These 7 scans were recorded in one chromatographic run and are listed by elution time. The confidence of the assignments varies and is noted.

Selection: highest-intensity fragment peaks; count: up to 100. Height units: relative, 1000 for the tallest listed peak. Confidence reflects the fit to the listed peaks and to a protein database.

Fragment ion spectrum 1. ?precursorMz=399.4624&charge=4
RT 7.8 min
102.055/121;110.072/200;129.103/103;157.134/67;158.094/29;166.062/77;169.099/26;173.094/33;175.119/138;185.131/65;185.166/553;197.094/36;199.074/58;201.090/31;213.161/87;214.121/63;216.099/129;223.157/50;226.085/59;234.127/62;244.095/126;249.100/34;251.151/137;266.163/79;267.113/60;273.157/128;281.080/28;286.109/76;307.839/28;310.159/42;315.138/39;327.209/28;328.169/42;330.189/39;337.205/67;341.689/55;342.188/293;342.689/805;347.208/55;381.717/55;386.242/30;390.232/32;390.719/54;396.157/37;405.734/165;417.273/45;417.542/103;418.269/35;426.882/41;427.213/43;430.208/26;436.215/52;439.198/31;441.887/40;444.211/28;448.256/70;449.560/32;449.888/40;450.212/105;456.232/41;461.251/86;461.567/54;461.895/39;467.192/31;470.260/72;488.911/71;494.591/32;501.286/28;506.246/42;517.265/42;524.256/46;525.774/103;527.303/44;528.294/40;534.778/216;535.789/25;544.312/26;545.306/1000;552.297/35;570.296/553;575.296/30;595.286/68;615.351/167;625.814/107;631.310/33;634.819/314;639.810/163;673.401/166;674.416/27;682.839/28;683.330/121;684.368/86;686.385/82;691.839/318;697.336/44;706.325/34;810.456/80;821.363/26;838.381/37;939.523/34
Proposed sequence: LVNEAEEHKPTTAR (confident, 99%)
Calculated mass: 1593.8111 Da
Precursor mass error: +5.9 ppm
Intensity explained: 56%
Bond coverage: 12 of 13
Protein: P-type Zn(2+) transporter (DVU_2800, Q727Q5)
Observed mass: 1593.820 Da
Ion assignments: 545.306 = y5 | 185.166 = a2 | 570.296 = y10(2+) | 691.839 = y12(2+) | 634.819 = y11(2+) | 534.778 = y9(2+) | 110.072 = Imm-H | 673.401 = y6 | 405.734 = y7(2+) | 175.119 = y1 | 216.099 = int. NE-CO | 273.157 = y5(2+) | 244.095 = int. NE | 102.055 = Imm-E | 683.330 = y12-NH3(2+) | 625.814 = y11-H2O(2+) | 525.774 = b9(2+) | 213.161 = b2 | 461.251 = y8-H2O(2+) | 810.456 = y7 | 266.163 = int. HK | 470.260 = y8(2+) | 448.256 = y4 | 337.205 = y6(2+) | 214.121 = int. VN | 226.085 = int. NE-H2O | 347.208 = y3 | 461.567 = y12(3+) | 527.303 = y5-H2O | 173.094 = int. TA | 494.591 = y13(3+) | 201.090 = int. EA | 467.192 = int. AEEH | 158.094 = y1-NH3 | 682.839 = y12-H2O(2+) | 327.209 = b3
Likely co-fragmented peptide: LAAASPAAK (2+), giving 185.131 = b2 | 386.242 = y4 | 544.312 = y6 | 615.351 = y7 | 686.385 = y8

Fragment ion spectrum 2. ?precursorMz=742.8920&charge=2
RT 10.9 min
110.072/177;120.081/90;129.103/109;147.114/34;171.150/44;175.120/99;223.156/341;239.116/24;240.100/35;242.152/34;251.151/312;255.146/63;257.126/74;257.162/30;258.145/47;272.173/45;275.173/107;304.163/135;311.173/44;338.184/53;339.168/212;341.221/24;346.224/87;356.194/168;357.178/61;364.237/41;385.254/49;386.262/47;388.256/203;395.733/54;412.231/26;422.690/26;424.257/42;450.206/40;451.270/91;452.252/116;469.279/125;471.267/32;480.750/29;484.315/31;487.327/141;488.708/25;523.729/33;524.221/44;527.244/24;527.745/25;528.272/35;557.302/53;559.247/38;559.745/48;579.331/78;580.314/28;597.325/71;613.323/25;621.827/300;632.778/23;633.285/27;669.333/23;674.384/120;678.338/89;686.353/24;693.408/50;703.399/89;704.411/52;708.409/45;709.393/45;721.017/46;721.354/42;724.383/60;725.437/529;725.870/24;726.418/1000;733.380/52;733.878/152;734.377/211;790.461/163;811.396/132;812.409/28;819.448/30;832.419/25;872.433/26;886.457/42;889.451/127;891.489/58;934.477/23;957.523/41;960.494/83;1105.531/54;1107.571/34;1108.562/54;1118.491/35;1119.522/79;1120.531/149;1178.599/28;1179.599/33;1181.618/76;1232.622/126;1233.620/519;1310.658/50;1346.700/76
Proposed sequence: IEERAPDIKEER (confident, 99%)
Calculated mass: 1483.7631 Da
Precursor mass error: +4.3 ppm
Intensity explained: 16%
Bond coverage: 8 of 11
Protein: YicC family protein (DVU_0898, Q72DN1)
Observed mass: 1483.769 Da
Ion assignments: 621.827 = y10(2+) | 734.377 = parent-NH3(2+) | 733.878 = parent-H2O(2+) | 304.163 = y2 | 811.396 = b7 | 674.384 = y5 | 175.120 = y1 | 1181.618 = b10 | 557.302 = y9(2+) | 1310.658 = b11 | 886.457 = y7 | 528.272 = b4 | 613.323 = y10-NH3(2+) | 686.353 = y11(2+)

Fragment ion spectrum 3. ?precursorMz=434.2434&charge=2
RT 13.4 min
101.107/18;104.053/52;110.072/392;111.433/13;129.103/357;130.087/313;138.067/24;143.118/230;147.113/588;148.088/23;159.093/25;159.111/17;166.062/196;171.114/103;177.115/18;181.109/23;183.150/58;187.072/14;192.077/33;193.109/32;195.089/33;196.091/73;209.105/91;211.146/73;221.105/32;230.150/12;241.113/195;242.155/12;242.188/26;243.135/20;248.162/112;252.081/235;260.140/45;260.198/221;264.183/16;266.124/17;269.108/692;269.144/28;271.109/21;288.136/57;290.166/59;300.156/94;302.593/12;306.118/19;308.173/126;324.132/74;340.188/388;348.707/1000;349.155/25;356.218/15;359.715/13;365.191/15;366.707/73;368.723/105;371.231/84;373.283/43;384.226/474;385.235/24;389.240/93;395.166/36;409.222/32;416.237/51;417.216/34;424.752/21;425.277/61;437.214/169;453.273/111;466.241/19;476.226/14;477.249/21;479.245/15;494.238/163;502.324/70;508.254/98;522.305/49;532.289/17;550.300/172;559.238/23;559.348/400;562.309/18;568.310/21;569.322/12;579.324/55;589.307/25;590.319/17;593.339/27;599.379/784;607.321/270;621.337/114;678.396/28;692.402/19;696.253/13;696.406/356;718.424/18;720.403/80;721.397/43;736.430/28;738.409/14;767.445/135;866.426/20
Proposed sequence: MHPIEIK (confident, 99%)
Calculated mass: 866.4684 Da
Precursor mass error: +4.4 ppm
Intensity explained: 42%
Bond coverage: 6 of 6
Protein: Rubredoxin-oxygen oxidoreductase (roO, Q726B7)
Observed mass: 866.472 Da
Ion assignments: 599.379 = y5 | 269.108 = b2 | 147.113 = y1 | 110.072 = Imm-H | 340.188 = int. PIE | 129.103 = y1-H2O | 130.087 = y1-NH3 | 260.198 = y2 | 241.113 = a2 | 453.273 = int. PIEI | 368.723 = y6(2+) | 389.240 = y3 | 371.231 = y3-H2O | 502.324 = y4 | 104.053 = Imm-M | 736.430 = y6 | 242.188 = y2-H2O | 477.249 = int. HPIE | 101.107 = Imm-K | 718.424 = y6-H2O | 356.218 = int. IEI | 479.245 = b4 | 359.715 = y6-H2O(2+)

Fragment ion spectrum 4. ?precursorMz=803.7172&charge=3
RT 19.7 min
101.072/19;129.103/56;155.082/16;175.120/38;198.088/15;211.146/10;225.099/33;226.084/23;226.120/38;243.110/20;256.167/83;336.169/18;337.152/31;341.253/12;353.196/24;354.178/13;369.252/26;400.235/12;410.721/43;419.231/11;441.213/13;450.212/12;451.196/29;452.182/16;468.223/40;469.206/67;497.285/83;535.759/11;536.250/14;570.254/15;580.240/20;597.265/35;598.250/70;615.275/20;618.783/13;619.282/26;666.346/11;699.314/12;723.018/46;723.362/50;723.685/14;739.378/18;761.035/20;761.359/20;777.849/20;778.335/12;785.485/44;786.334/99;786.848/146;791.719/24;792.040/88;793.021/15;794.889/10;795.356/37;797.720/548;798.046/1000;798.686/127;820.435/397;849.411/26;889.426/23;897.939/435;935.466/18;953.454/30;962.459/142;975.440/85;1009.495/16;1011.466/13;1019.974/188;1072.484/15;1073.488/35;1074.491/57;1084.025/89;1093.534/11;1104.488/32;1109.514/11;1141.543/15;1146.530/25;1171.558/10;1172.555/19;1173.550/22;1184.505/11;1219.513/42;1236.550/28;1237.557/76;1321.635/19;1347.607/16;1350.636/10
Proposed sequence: QNKDEPGYRPMSADPGSSVAFR (confident, 99%)
Calculated mass: 2408.1179 Da
Precursor mass error: +4.9 ppm
Intensity explained: 69%
Bond coverage: 11 of 21
Protein: Malate synthase G (glcB, Q72E78)
Observed mass: 2408.130 Da
Ion assignments: 798.046 = parent-NH3(3+) | 797.720 = parent-H2O(3+) | 897.939 = y17(2+) | 820.435 = y8 | 1019.974 = y19(2+) | 786.848 = b14-NH3(2+) | 962.459 = y18(2+) | 1084.025 = y20(2+) | 598.250 = b5-NH3 | 469.206 = b4-NH3 | 723.018 = y20(3+) | 410.721 = y8(2+) | 468.223 = b4-H2O | 175.120 = y1 | 795.356 = b14(2+) | 597.265 = b5-H2O | 225.099 = b2-H2O | 953.454 = y18-H2O(2+) | 849.411 = y16(2+) | 353.196 = b3-H2O | 226.084 = b2-NH3 | 889.426 = y17-NH3(2+) | 243.110 = b2 | 761.035 = y21(3+) | 615.275 = b5 | 101.072 = a1 | 1321.635 = y13 | 935.466 = y9 | 155.082 = int. PG | 536.250 = b9-NH3(2+) | 354.178 = b3-NH3 | 1011.466 = y19-NH3(2+) | 1109.514 = b21-NH3(2+) | 535.759 = b9-H2O(2+) | 1093.534 = y11
Likely co-fragmented peptide: AALIYGQM[Oxidation]NEPPGAR (2+), giving 256.167 = b3 | 369.252 = b4 | 400.235 = y4 | 497.285 = y5 | 1072.484 = y10

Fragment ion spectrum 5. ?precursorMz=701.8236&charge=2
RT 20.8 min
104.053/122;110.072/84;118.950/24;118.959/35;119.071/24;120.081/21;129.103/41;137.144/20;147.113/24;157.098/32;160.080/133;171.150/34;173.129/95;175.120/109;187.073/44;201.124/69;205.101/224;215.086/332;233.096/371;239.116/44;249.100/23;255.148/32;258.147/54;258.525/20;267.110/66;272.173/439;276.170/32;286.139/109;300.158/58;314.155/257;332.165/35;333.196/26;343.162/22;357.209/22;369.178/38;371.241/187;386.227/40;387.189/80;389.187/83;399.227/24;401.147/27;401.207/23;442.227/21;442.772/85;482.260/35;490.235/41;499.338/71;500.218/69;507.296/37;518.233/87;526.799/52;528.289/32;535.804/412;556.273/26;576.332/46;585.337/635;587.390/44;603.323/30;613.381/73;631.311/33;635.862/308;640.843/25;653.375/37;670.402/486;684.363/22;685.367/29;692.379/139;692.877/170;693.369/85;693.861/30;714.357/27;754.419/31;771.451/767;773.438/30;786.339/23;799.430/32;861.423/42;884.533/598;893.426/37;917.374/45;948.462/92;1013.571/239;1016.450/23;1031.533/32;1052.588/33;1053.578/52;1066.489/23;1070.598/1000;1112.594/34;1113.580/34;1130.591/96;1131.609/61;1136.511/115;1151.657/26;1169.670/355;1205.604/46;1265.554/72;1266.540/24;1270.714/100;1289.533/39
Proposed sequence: ISGEVMAEYM[Oxidation]EK (leaning, 65%) or ISGEVM[Oxidation]AEYMEK (doubtful, 25%)
Protein: Aldehyde:ferredoxin oxidoreductase, tungsten-containing (aor, Q72CV4)
Observed mass: 1401.633 Da
Ion assignments (first sequence): 104.053 = Imm-M | 173.129 = a2 | 387.189 = b4 | 500.218 = y8-NH3(2+) | 201.124 = b2 | 258.147 = b3 | 917.374 = y7 | 129.103 = y1-H2O | 1289.533 = y11 | 369.178 = b4-H2O | 147.113 = y1 | 1016.450 = y8 | 786.339 = y6
Likely co-fragmented peptide: MTVGELTGNKVPR (2+), giving 175.120 = y1 | 233.096 = b2 | 272.173 = y2 | 332.165 = b3 | 371.241 = y3 | 389.187 = b4 | 499.338 = y4 | 518.233 = b5 | 613.381 = y5 | 631.311 = b6 | 670.402 = y6 | 771.451 = y7 | 884.533 = y8 | 1070.598 = y10 | 1130.591 = b11 | 1169.670 = y11 | 1270.714 = y12

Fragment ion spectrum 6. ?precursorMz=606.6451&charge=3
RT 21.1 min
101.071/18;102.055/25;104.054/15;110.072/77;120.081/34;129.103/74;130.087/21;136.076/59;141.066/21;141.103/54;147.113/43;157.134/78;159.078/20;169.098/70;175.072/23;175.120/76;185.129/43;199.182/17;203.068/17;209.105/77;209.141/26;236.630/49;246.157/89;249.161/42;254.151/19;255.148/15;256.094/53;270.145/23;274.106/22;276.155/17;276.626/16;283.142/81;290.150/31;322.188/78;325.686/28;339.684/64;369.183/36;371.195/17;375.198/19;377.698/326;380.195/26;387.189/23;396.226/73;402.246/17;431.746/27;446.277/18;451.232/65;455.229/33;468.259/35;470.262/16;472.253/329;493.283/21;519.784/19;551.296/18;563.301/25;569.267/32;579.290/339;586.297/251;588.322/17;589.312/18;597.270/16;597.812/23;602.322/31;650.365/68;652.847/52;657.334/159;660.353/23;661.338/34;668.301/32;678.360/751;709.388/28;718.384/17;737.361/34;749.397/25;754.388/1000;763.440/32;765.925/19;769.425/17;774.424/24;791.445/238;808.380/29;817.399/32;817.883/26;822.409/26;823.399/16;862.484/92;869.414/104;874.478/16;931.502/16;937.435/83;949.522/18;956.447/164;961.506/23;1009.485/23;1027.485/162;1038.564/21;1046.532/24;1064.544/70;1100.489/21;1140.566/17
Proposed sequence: AHLEQVLASDPANPEAR (confident, 99%)
Calculated mass: 1816.9068 Da
Precursor mass error: +3.7 ppm
Intensity explained: 83%
Bond coverage: 15 of 16
Protein: TPR domain protein (DVU_0318, Q72F96)
Observed mass: 1816.913 Da
Ion assignments: 754.388 = y7 | 678.360 = b6 | 579.290 = b5 | 472.253 = y4 | 377.698 = y7(2+) | 586.297 = y5 | 791.445 = b7 | 956.447 = y9 | 1027.485 = y10 | 657.334 = y6 | 869.414 = y8 | 862.484 = b8 | 246.157 = y2 | 283.142 = int. PAN | 322.188 = b3 | 157.134 = int. LA-CO | 209.105 = b2 | 110.072 = Imm-H | 175.120 = y1 | 396.226 = b7(2+) | 169.098 = int. PA | 1064.544 = b10 | 650.365 = a6 | 451.232 = b4 | 339.684 = b6(2+) | 141.103 = int. PA-CO | 256.094 = int. ASD-H2O | 236.630 = y4(2+) | 185.129 = int. LA | 369.183 = y7-NH3(2+) | 661.338 = b6-NH3 | 737.361 = y7-NH3 | 455.229 = y4-NH3 | 569.267 = y5-NH3 | 290.150 = b5(2+) | 431.746 = b8(2+) | 822.409 = b16(2+) | 380.195 = int. HLE | 102.055 = Imm-E | 774.424 = b7-NH3 | 1046.532 = b10-H2O | 175.072 = int. SD-CO | 660.353 = b6-H2O | 387.189 = int. LASD | 274.106 = int. ASD | 141.066 = int. AS-H2O | 159.078 = int. AS | 375.198 = y3 | 949.522 = b9 | 101.071 = Imm-Q | 551.296 = a5 | 1140.566 = y11 | 371.195 = int. LEQ | 203.068 = int. SD | 470.262 = int. LEQV | 931.502 = b9-H2O

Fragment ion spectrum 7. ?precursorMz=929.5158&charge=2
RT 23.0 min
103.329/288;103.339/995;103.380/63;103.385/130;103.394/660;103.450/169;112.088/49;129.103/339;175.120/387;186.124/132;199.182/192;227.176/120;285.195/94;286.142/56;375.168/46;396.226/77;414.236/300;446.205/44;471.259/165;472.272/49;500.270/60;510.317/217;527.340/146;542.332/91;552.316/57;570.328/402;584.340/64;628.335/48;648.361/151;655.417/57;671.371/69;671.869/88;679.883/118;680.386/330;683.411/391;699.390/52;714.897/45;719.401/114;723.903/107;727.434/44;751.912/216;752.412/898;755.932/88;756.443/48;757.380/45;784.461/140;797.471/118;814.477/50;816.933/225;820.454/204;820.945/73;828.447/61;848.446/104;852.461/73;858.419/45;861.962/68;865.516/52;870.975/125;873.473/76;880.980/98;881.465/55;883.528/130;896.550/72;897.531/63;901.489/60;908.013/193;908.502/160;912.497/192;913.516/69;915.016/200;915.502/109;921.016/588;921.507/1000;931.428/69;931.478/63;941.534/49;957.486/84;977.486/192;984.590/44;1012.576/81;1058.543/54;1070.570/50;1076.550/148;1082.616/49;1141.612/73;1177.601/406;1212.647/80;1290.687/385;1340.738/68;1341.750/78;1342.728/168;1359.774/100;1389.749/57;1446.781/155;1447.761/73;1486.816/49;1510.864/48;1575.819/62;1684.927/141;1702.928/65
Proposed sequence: LIEGSPYNAVSTVPVRR (fairly confident, 90%)
Calculated mass: 1857.0108 Da
Precursor mass error: +3.3 ppm
Intensity explained: 17%
Bond coverage: 7 of 16
Protein: CreA protein (creA, Q72EK5)
Observed mass: 1857.017 Da
Ion assignments: 921.016 = parent-NH3(2+) | 175.120 = y1 | 510.317 = y4-NH3 | 751.912 = y14(2+) | 199.182 = a2 | 527.340 = y4 | 227.176 = b2 | 679.883 = y12(2+) | 797.471 = y7-NH3 | 671.869 = y12-NH3(2+) iso1 | 1341.750 = y12-NH3 | 671.371 = y12-NH3(2+) | 1340.738 = y12-H2O | 500.270 = b5 | 814.477 = y7 | 112.088 = Imm-R-NH3 | 714.897 = y13-NH3(2+) | 984.590 = y9

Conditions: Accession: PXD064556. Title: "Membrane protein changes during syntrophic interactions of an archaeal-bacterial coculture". The study covers Nitratidesulfovibrio vulgaris str. Hildenborough and Methanococcus maripaludis S2. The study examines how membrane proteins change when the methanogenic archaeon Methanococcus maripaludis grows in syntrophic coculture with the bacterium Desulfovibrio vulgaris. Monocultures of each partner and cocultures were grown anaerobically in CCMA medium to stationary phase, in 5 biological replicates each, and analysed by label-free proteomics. Sample details: material: whole cells; medium: CCMA medium, anaerobic, 37 °C; time: stationary phase. The proteins had been digested by trypsin. Fragmentation: HCD; instrument: Orbitrap Exploris 480.